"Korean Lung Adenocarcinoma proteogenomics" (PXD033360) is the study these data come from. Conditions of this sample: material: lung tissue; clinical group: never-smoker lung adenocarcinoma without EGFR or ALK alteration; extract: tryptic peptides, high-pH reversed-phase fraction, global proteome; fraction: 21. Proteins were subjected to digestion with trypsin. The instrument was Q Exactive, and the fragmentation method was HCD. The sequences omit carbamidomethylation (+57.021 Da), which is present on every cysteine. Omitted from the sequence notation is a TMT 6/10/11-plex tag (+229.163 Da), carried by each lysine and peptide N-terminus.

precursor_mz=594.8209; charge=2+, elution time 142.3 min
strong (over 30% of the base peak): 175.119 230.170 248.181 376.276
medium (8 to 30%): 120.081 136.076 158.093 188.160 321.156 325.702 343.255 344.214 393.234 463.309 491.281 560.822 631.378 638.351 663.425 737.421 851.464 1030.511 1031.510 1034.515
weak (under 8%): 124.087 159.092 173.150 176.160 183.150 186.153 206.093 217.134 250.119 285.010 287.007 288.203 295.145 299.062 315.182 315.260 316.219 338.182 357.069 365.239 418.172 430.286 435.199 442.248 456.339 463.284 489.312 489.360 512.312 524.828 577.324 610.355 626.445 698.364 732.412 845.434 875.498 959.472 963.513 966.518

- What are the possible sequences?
  * NFFVNYR (confidence 0.99)

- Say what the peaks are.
  imm(F)	120.081
imm(Y)	136.076
y1-NH3+	158.093
y1+	175.119
tag ion	230.170
a1+	316.219
y2-NH3+	321.156
y2+	338.182
b1+	344.214
y3-NH3+	435.199
a2+	463.284
b2+	491.281
a3+	610.355
b3+	638.351
y5+	698.364
b4+	737.421
y6+	845.434
b5+	851.464

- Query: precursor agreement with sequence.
  The expected m/z is 594.8218, making the error -1.5 ppm.

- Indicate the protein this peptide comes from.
  REST corepressor 1 (RCOR1, Q9UKL0), residues 422 to 428 (other genes whose proteins hold it: 1).

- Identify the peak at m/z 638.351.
  That peak, m/z 638.351, is b3+: the first 3 residues (NFF), charge 1+.

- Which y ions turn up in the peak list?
  y1, y2, y5 and y6.